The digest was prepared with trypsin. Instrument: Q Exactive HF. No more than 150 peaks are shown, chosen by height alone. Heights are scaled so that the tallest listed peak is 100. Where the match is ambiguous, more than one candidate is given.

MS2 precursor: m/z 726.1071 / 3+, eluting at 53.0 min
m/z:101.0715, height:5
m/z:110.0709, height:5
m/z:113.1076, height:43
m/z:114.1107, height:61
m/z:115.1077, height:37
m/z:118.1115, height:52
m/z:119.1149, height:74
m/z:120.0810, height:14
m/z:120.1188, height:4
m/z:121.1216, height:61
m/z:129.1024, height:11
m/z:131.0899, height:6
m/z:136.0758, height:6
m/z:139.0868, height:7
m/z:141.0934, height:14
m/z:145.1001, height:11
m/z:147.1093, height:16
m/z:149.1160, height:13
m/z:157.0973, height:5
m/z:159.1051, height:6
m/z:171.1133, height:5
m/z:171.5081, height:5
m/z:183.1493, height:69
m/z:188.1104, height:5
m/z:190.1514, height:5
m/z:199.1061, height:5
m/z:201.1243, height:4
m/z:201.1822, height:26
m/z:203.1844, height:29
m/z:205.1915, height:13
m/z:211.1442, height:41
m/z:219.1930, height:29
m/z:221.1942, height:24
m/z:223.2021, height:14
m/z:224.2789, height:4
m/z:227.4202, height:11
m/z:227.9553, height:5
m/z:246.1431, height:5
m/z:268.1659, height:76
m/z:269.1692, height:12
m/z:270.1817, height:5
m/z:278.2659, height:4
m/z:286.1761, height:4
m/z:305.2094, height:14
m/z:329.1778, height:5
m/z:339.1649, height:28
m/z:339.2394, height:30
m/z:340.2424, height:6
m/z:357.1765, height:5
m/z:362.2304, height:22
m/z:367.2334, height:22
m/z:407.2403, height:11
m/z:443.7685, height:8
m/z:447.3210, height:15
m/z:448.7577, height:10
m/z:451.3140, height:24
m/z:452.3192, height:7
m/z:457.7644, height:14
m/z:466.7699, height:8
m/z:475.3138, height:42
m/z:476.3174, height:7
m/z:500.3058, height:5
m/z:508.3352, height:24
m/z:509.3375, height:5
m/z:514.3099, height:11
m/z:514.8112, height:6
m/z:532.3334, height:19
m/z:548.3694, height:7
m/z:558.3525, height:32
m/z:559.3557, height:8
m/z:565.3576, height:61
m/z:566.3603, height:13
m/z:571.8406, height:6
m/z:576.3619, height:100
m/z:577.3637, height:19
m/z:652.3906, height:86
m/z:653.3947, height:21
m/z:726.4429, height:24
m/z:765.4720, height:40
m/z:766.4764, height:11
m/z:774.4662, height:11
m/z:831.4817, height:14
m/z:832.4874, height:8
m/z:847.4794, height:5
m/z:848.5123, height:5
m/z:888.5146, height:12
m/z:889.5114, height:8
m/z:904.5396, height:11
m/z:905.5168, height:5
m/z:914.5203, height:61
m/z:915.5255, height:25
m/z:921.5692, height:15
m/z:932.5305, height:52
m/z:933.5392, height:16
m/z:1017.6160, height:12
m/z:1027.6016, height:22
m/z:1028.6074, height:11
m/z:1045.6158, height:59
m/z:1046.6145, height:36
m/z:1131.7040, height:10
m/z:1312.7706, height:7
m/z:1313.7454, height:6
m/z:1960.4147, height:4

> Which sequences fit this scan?
(+304.21)-GLTPTGTLPLGVLSGGK(+304.21)
How sure: 0.99

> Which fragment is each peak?
ion	m/z
reporter ion	113.1076
reporter ion	114.1107
reporter ion	115.1077
reporter ion	118.1115
reporter ion	119.1149
reporter ion	120.1188
reporter ion	121.1216
GV-CO internal	129.1024
GV internal	157.0973
LG internal	171.1133
LP-CO internal	183.1493
TP internal	199.1061
LS internal	201.1243
LP internal	211.1442
PLG internal	268.1659
PLG internal+i	269.1692
LGV internal	270.1817
cleaved tag	305.2094
TPTG internal	357.1765
b1	362.2304
PLGV internal	367.2334
a2	447.3210
y1	451.3140
y1+i	452.3192
b2	475.3138
b2+i	476.3174
y2	508.3352
y2+i	509.3375
a3	548.3694
b3-H2O	558.3525
b3-H2O+i	559.3557
y3	565.3576
y3+i	566.3603
b3	576.3619
b3+i	577.3637
y4	652.3906
y4+i	653.3947
y5	765.4720
y5+i	766.4764
b5	774.4662
b6	831.4817
b6+i	832.4874
y7-NH3	904.5396
b7-H2O	914.5203
b7-H2O+i	915.5255
y7	921.5692
b7	932.5305
b7+i	933.5392
y8-NH3	1017.6160
b8-H2O	1027.6016
b8-H2O+i	1028.6074
b8	1045.6158
b8+i	1046.6145
y9	1131.7040
b11	1312.7706

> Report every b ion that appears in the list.
b1, b2, b3, b5, b6, b7, b8 and b11.

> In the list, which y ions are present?
y1, y2, y3, y4, y5, y7 and y9.